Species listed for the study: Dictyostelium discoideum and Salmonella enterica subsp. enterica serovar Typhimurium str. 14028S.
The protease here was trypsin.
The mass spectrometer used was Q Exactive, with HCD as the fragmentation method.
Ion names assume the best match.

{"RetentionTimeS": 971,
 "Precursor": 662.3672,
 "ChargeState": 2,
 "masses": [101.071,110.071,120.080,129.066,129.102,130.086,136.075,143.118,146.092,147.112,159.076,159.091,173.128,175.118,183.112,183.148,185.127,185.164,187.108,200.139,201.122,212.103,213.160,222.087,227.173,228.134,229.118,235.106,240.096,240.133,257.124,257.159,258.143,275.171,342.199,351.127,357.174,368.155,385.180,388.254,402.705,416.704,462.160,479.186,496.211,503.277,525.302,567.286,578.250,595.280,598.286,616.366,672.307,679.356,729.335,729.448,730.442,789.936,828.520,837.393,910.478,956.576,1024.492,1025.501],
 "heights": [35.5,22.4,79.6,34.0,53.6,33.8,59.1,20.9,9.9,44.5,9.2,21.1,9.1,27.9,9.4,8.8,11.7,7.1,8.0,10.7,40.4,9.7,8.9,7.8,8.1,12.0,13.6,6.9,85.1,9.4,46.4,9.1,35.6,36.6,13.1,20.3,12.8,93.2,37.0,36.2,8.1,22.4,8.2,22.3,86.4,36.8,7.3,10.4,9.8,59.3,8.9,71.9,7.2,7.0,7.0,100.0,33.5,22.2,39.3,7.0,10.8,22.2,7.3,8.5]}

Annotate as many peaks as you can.
  101.071 Q immonium
  129.102 y1-H2O
  130.086 y1-NH3
  147.112 y1
  185.164 int(VI-CO)
  200.139 int(QV-CO)
  201.122 int(LD-CO)
  212.103 a2
  213.160 int(VI)
  222.087 b2-H2O
  227.173 int(IL)
  228.134 int(QV)
  229.118 int(LD)
  240.096 b2
  257.124 int(QQ)
  257.159 y2-H2O
  258.143 y2-NH3
  275.171 y2
  342.199 int(ILD)
  351.127 b3-NH3
  357.174 int(DLQ)
  368.155 b3
  385.180 int(QQQ)
  388.254 y3
  479.186 b4-NH3
  496.211 b4
  503.277 y4
  567.286 a5
  578.250 b5-NH3
  595.280 b5
  616.366 y5
  729.448 y6
  828.520 y7
  956.576 y8

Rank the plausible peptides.
(pyro)-QQQQVILDLQK
Probability: 99%

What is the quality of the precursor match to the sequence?
From the calculated m/z, 662.3670, an error of +0.3 ppm follows.

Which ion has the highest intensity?
m/z 729.448: y6, the last 6 residues (ILDLQK), charge 1+.

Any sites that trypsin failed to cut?
No site was missed.